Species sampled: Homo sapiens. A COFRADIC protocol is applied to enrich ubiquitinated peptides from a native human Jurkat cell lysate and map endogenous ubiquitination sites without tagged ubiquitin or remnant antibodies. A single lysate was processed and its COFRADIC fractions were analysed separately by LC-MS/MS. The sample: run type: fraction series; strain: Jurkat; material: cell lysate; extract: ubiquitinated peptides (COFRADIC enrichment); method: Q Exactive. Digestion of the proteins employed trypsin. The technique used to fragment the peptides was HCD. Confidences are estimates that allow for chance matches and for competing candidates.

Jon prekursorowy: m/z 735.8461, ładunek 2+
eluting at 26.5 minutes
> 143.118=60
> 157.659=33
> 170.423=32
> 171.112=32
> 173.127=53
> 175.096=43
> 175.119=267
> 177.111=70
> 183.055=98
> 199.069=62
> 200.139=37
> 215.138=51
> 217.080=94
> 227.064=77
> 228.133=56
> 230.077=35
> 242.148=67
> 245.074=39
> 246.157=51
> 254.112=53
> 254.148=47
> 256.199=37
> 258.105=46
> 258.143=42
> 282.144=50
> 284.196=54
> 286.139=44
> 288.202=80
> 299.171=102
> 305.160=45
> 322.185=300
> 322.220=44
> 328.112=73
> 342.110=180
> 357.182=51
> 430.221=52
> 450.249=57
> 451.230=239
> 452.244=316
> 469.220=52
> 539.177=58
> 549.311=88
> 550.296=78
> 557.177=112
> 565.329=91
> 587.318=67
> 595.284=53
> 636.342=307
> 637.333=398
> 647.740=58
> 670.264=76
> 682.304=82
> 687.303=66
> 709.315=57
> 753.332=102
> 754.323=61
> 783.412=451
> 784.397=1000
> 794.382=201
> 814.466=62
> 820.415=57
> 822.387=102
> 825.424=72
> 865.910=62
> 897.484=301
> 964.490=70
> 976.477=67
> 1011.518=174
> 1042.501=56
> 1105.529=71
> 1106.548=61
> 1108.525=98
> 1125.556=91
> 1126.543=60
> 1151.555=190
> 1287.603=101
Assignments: 175.119 = y1 | 322.185 = y2 | 451.230 = y3 | 550.296 = y4 | 637.333 = y5 | 784.397 = y6 | 897.484 = y7 | 1011.518 = y8 | 1125.556 = y9 | 245.074 = b2 | 687.303 = b6 | 305.160 = y2-17 | 1108.525 = y9-17 | 227.064 = b2-18 | 328.112 = b3-18 | 557.177 = b5-17 | 670.264 = b6-17 | 217.080 = a2 | 200.139 = internal-NL-28 | 228.133 = internal-NL
Assignment: EDTNNLFSVQ[Deamidated]FR [0.99]
Modified residues: deamidation on Q10 | Formula: C64H95N17O23 | Calculated mass: 1469.6787 Da | Source protein: Presequence protease, mitochondrial (PITRM1, Q5JRX3) | Taxon: Homo sapiens | Measured neutral mass: 1469.678 Da | Order not fixed by the main ion series: E1-D2